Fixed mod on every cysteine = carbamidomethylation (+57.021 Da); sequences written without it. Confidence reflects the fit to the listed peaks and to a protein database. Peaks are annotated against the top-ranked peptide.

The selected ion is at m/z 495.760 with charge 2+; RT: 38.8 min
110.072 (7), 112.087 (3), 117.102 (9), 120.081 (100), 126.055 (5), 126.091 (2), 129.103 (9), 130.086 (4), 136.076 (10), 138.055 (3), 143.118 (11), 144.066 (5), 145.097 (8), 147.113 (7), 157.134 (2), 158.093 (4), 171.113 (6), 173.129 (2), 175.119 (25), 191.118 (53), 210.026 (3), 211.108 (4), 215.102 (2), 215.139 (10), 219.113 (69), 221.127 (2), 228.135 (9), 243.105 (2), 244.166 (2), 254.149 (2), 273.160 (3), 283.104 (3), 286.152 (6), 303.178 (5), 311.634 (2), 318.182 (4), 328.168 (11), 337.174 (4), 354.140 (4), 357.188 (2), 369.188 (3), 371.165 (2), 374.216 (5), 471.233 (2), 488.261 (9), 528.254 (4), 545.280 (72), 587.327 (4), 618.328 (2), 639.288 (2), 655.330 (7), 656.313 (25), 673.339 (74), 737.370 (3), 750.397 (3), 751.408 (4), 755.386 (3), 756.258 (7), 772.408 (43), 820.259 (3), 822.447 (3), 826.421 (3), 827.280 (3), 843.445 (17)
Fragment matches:
| m/z | ion |
|---|---|
| 175.119 | y1 +R |
| 303.178 | y2 +Q |
| 374.216 | y3 +A |
| 488.261 | y4 +N |
| 545.280 | y5 +G |
| 673.339 | y6 +Q |
| 337.174 | y6++ |
| 772.408 | y7 +V |
| 843.445 | y8 +A |
| 219.113 | b2 +FA |
| 318.182 | b3 +V |
| 158.093 | y1-NH3 |
| 286.152 | y2-NH3 |
| 357.188 | y3-NH3 |
| 471.233 | y4-NH3 |
| 528.254 | y5-NH3 |
| 656.313 | y6-NH3 |
| 755.386 | y7-NH3 |
| 826.421 | y8-NH3 |
| 191.118 | a2 |
| 143.118 | internal AV-CO |
| 171.113 | internal AV |
| 228.135 | internal VQ |
| 112.087 | imm(R-NH3) |
| 120.081 | imm(F) |
Sequences that fit:
1) FAVQGNAQR (0.99)
Mods: none | Chemical formula: C42H67N15O13 | Calculated monoisotopic mass: 989.5043 Da | Observed mass: 989.505 Da | Residues whose order the peaks leave open: none

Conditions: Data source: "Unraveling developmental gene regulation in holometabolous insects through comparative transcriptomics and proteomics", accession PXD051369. The analysed material came from Bombyx mori. Sample details: material: whole animal; time: pupa, day 3 post-pupation; stage: pupa. The sample was digested using trypsin. Fragmentation by HCD; spectra measured on Orbitrap Exploris 480.